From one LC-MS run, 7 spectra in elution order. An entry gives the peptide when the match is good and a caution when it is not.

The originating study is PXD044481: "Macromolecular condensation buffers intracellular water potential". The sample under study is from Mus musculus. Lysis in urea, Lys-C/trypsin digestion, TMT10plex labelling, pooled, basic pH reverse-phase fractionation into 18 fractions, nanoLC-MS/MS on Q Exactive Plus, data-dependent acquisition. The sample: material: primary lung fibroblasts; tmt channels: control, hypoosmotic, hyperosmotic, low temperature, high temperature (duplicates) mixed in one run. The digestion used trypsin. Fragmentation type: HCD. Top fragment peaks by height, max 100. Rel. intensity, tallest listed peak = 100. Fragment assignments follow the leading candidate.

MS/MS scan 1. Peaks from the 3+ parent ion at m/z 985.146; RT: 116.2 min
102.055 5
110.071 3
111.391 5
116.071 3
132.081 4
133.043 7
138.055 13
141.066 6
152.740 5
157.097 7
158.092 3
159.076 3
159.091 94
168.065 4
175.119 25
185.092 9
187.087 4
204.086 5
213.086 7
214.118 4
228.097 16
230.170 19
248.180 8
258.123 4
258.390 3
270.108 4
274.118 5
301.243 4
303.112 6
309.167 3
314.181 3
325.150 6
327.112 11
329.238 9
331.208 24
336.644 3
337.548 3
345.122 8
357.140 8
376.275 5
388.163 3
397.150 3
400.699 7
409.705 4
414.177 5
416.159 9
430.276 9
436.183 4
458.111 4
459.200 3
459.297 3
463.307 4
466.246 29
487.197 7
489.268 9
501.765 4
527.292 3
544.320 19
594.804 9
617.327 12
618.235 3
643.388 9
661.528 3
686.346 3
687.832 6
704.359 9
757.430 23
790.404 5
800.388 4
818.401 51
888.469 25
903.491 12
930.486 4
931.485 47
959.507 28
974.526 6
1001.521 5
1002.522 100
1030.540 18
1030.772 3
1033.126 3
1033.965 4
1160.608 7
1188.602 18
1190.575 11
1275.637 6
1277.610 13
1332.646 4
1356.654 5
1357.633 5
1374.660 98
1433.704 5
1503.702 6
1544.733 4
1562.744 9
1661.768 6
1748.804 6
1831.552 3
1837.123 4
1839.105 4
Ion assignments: y1 at 175.12, y3 at 331.21, y4 at 430.28, y5 at 544.32, y6 at 643.39, y7 at 757.43, y8 at 888.47, y9 at 959.51, y10 at 1030.54, y11 at 1190.58, y12 at 1277.61, y13 at 1374.66, y13++ at 687.83, y14 at 1503.70, y16 at 1661.77, y17 at 1748.80, b1 at 329.24, b2 at 489.27, b3 at 617.33, b4 at 704.36, b5 at 818.40, b6 at 931.49, b7 at 1002.52, y1-NH3 at 158.09, y3-NH3 at 314.18, y5-NH3 at 527.29, y13-H2O at 1356.65, y13-NH3 at 1357.63, b4-H2O at 686.35, b5-H2O at 800.39, a1 at 301.24, a5 at 790.40, a6 at 903.49, a7 at 974.53, GT-H2O internal at 141.07, VG internal at 157.10, GT internal at 159.08, PS internal at 185.09, NV internal at 214.12, AW[Oxidation] internal at 274.12, C[Carbamidomethyl]AA internal at 303.11, PSC[Carbamidomethyl]-H2O internal at 327.11, PSC[Carbamidomethyl] internal at 345.12, AAMN internal at 388.16, PSC[Carbamidomethyl]A internal at 416.16, MNVN internal at 459.20, PSC[Carbamidomethyl]AA internal at 487.20, PSC[Carbamidomethyl]AAM internal at 618.24, immonium E at 102.06, immonium C(cam) at 133.04, immonium W at 159.09, intact tag at 230.17
Leading candidate: [TMT6plex]-VC[Carbamidomethyl]QSNLAW[Oxidation]SGTEPSC[Carbamidomethyl]AAMNVNVGVR via the M+1 peak 90%

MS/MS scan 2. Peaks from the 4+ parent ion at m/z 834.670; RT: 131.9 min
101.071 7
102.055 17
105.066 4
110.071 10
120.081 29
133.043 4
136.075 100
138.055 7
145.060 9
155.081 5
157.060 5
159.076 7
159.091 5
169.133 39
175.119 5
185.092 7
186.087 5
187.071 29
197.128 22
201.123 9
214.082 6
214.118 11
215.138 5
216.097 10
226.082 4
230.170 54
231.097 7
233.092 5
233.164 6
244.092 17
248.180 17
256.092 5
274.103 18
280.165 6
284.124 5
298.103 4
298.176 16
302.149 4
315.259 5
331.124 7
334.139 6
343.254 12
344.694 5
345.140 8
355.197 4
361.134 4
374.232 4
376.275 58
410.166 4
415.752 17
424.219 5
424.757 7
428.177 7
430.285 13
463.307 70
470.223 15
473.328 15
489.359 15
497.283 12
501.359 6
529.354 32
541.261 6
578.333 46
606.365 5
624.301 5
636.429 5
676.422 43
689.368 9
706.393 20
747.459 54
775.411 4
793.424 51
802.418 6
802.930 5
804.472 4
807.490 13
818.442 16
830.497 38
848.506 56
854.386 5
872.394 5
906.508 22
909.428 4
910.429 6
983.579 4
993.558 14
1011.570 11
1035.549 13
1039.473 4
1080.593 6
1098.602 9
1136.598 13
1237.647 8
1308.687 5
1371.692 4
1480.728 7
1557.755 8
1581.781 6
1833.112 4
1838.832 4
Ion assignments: y1 at 376.28, y2 at 463.31, y3 at 578.33, y4 at 706.39, y5 at 793.42, y6 at 906.51, y7 at 1035.55, y8 at 1136.60, y9 at 1237.65, y10 at 1308.69, y12 at 1480.73, y13 at 1581.78, b1 at 343.25, b2 at 430.29, b3 at 529.35, b4 at 676.42, b5 at 747.46, b6 at 848.51, b7 at 1011.57, b8 at 1098.60, b11 at 1371.69, b13 at 1557.76, y4-NH3 at 689.37, y4-H2O++ at 344.69, y5-H2O at 775.41, b6-H2O at 830.50, b7-H2O at 993.56, b8-H2O at 1080.59, a1 at 315.26, a3 at 501.36, a7 at 983.58, SG internal at 145.06, TG internal at 159.08, PV-CO internal at 169.13, GE internal at 187.07, PV internal at 197.13, VT internal at 201.12, SQ internal at 216.10, TE internal at 231.10, QD internal at 244.09, SGE-H2O internal at 256.09, SGE internal at 274.10, PVT-H2O internal at 280.17, GEP internal at 284.12, PVT internal at 298.18, SQD internal at 331.12, TGDA internal at 345.14, PVTG internal at 355.20, SSGE internal at 361.13, PVTGD internal at 470.22, PVTGDA internal at 541.26, immonium Q at 101.07, immonium E at 102.06, immonium F at 120.08, immonium Y at 136.08, intact tag at 230.17
Leading candidate: [TMT6plex]-ISVFATYSSGEGEPVTGDATTELSQDSK[TMT6plex] via the M+1 peak 99%

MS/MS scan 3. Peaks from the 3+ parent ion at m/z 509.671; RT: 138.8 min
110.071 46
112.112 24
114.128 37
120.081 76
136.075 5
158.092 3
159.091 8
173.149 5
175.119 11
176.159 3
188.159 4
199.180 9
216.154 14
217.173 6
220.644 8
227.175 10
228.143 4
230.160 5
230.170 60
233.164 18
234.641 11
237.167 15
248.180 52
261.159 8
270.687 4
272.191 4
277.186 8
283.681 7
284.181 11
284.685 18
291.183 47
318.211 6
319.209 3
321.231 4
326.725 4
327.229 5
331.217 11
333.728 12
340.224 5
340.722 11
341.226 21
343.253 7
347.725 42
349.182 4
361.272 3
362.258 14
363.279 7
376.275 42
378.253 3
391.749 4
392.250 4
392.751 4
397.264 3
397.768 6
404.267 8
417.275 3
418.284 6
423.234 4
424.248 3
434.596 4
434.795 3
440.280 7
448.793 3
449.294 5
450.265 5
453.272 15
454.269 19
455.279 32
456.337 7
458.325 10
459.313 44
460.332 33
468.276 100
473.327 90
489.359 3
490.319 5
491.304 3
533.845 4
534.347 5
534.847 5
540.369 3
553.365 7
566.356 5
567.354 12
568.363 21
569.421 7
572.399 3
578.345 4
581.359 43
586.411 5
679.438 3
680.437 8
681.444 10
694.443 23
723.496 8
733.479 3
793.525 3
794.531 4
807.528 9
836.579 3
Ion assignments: y1 at 376.28, y2 at 489.36, b2 at 455.28, b3 at 568.36, b4 at 681.44, b8-H2O++ at 566.36, a3 at 540.37, intact tag at 230.17
Leading candidate: [TMT6plex]-QPLLRAQLK[TMT6plex] via the M+2 peak 55% / other 45%

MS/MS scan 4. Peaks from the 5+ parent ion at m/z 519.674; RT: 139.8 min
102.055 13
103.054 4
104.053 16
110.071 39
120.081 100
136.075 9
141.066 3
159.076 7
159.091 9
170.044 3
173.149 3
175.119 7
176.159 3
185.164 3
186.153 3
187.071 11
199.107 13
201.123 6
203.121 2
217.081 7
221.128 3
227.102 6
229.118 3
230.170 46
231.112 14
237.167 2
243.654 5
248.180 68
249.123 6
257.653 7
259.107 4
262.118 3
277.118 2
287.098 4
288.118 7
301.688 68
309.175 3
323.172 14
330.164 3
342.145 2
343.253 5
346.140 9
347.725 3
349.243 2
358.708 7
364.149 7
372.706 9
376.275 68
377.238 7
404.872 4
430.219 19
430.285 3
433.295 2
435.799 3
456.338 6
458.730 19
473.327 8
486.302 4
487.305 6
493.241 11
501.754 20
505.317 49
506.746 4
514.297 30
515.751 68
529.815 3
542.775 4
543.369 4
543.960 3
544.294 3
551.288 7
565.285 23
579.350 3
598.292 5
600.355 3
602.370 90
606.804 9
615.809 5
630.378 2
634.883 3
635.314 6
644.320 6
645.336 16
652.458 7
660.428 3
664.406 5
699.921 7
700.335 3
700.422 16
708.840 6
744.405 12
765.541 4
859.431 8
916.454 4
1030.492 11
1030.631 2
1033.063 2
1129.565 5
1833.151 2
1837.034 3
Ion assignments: y1 at 376.28, y2 at 505.32, y3 at 602.37, y3++ at 301.69, b1 at 377.24, b2 at 514.30, b2++ at 257.65, b3 at 645.34, b3++ at 323.17, b4 at 744.41, b4++ at 372.71, b5 at 859.43, b5++ at 430.22, b6 at 916.45, b6++ at 458.73, b7 at 1030.49, b7++ at 515.75, b8 at 1129.57, b8++ at 565.29, b9++ at 615.81, b10++ at 644.32, b11++ at 708.84, y2-H2O at 487.31, b7-H2O++ at 506.75, b9-H2O++ at 606.80, b10-H2O++ at 635.31, b11-NH3++ at 700.34, a1 at 349.24, a2 at 486.30, TG-H2O internal at 141.07, TG internal at 159.08, GE internal at 187.07, PE-CO internal at 199.11, VT internal at 201.12, TD internal at 217.08, FT-CO internal at 221.13, PE internal at 227.10, DL internal at 229.12, FT-H2O internal at 231.11, FT internal at 249.12, EF-H2O internal at 259.11, EF internal at 277.12, DGN internal at 287.10, TGE internal at 288.12, TDL internal at 330.16, MVD internal at 346.14, FTD internal at 364.15, immonium E at 102.06, immonium M at 104.05, immonium H at 110.07, immonium F at 120.08, intact tag at 230.17
Leading candidate: [TMT6plex]-FHMVDGNVTGEFTDLVPEK[TMT6plex] via the M+1 peak 99%

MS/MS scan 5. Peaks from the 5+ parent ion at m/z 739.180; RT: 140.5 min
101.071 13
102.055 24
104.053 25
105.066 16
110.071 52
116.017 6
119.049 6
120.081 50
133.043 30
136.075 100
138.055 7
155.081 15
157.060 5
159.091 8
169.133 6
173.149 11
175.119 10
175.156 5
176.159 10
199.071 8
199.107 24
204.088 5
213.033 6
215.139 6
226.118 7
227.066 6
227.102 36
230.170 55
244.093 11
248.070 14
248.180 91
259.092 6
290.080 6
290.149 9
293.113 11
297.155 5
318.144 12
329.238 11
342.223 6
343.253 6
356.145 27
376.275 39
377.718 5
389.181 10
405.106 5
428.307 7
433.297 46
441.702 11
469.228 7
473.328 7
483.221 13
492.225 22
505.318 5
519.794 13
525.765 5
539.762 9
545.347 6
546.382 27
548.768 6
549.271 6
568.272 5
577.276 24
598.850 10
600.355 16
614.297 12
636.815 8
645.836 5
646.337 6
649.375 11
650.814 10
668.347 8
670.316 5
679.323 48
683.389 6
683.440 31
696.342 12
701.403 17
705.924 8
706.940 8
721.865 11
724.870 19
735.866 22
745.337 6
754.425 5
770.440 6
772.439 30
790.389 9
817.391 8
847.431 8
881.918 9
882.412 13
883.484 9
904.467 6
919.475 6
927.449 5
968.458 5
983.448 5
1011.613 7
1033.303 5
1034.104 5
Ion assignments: y1 at 376.28, y2 at 433.30, y3 at 546.38, y4 at 683.44, y4++ at 342.22, y7 at 1011.61, y9++ at 598.85, y10++ at 649.38, y12++ at 770.44, y14++ at 883.48, b4-CH4SO at 614.30, b5-CH4SO at 745.34, b7-CH4SO at 983.45, PEE internal at 356.15, PEEL internal at 469.23, immonium Q at 101.07, immonium E at 102.06, immonium M at 104.05, immonium H at 110.07, immonium F at 120.08, immonium Y at 136.08, intact tag at 230.17
Leading candidate: [TMT6plex]-M[Oxidation]GEDMHTIGFGIYEVPEELTGQTNIHLGK[TMT6plex] via the M+1 peak 55% / [TMT6plex]-MGEDM[Oxidation]HTIGFGIYEVPEELTGQTNIHLGK[TMT6plex] via the M+1 peak 30% / other 15%
These differ only in where the modification sits.

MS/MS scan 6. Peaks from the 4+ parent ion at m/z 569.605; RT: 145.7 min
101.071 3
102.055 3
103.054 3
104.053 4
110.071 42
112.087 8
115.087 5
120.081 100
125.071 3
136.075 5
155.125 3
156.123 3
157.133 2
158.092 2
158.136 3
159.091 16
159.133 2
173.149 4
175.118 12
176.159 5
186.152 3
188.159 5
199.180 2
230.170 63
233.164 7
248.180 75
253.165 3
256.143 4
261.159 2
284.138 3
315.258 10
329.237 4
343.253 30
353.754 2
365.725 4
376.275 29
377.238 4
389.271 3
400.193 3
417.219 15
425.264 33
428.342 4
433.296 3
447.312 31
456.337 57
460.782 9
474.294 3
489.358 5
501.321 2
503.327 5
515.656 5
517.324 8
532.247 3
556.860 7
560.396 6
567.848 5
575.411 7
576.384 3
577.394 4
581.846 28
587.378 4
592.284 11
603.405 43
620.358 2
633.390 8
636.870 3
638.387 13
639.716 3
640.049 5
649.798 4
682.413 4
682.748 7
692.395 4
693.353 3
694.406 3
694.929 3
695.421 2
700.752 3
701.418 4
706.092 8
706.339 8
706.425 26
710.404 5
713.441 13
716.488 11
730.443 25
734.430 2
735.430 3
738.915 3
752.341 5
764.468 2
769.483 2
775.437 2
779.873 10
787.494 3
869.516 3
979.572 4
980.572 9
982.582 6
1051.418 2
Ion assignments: y1 at 376.28, y2 at 447.31, y3 at 633.39, y4 at 730.44, y4++ at 365.73, y7++ at 556.86, y10++ at 713.44, b1 at 377.24, b3++ at 425.26, b4++ at 460.78, b5++ at 517.32, b6++ at 581.85, b7++ at 638.39, b8++ at 694.93, b9+++ at 515.66, y5-NH3 at 869.52, b2-H2O at 716.49, b9-NH3++ at 764.47, immonium E at 102.06, immonium R-NH3 at 112.09, immonium F at 120.08, immonium W at 159.09, intact tag at 230.17
Leading candidate: [TMT6plex]-FK[TMT6plex]DALELLRPWAK[TMT6plex] via the M+1 peak 99%

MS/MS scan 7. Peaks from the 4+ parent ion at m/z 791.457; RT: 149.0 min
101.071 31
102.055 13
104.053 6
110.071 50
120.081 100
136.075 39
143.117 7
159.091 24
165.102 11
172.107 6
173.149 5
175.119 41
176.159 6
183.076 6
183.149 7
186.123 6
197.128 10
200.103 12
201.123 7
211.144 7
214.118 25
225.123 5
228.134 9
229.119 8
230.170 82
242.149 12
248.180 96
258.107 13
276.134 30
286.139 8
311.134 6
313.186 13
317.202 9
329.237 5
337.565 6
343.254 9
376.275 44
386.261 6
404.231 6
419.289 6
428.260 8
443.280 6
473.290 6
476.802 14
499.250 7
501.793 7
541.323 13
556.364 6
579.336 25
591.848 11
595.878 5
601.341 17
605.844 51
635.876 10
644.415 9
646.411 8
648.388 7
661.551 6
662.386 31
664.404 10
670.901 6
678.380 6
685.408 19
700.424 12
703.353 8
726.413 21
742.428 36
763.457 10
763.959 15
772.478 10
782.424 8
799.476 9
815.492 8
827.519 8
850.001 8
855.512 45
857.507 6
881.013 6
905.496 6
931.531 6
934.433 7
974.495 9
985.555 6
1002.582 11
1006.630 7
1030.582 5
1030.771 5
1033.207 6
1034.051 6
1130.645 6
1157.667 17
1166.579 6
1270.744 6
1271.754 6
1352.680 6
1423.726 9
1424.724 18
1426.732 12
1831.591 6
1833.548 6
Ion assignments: y1 at 175.12, y6 at 703.35, y8 at 1157.67, y8++ at 579.34, y9 at 1270.74, y9++ at 635.88, y12++ at 763.46, b1 at 329.24, b2 at 443.28, b3 at 556.36, b4 at 685.41, b5 at 742.43, b6 at 855.51, b7 at 1002.58, b8 at 1130.65, b7-NH3 at 985.56, a6 at 827.52, AGV internal at 228.13, immonium Q at 101.07, immonium E at 102.06, immonium F at 120.08, immonium Y at 136.08, intact tag at 230.17, y12++ isotope at 763.96, y9 isotope at 1271.75
Leading candidate: [TMT6plex]-VNLEGIFQAVYTAGVVLPK[TMT6plex]PVATC[Carbamidomethyl]R via the M+2 peak 99%